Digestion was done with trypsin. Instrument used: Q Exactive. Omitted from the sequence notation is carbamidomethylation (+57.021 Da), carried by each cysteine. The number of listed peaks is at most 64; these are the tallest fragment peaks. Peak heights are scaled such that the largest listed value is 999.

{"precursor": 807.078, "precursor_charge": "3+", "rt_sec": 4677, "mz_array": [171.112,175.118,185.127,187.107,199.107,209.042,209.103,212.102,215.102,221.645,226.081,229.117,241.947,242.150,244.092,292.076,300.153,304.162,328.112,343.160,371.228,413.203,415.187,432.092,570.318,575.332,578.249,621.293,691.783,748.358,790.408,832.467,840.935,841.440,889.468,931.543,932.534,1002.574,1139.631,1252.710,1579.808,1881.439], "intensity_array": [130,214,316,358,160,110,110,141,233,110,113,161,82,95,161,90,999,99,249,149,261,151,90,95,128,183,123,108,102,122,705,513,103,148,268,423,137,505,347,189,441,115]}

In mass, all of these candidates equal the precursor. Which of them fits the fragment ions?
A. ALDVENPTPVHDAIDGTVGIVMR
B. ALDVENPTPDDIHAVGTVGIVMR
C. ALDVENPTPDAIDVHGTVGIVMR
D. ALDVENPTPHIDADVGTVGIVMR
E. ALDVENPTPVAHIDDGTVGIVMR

B, which is ALDVENPTPDDIHAVGTVGIVMR. Matching b and y ions: 9 for A, 14 for B, 9 for C, 10 for D and 9 for E.

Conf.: 99%
Fragment ions: 175.12 is y1; 575.33 is y5; 832.47 is y8; 931.54 is y9; 1002.57 is y10; 1139.63 is y11; 570.32 is y11 2+; 1252.71 is y12; 1579.81 is y15; 790.41 is y15 2+; 840.94 is y16 2+; 889.47 is y17 2+; 185.13 is b2; 300.15 is b3; 171.11 is internal AV; 187.11 is internal DV-CO; 199.11 is internal PT; 209.10 is internal HA; 212.10 is internal NP; 215.10 is internal DV; 226.08 is internal EN-H2O; 229.12 is internal LD; 244.09 is internal EN; 328.11 is internal PDD; 343.16 is internal VEN; 371.23 is internal TVGI; 841.44 is y16 2+ 13C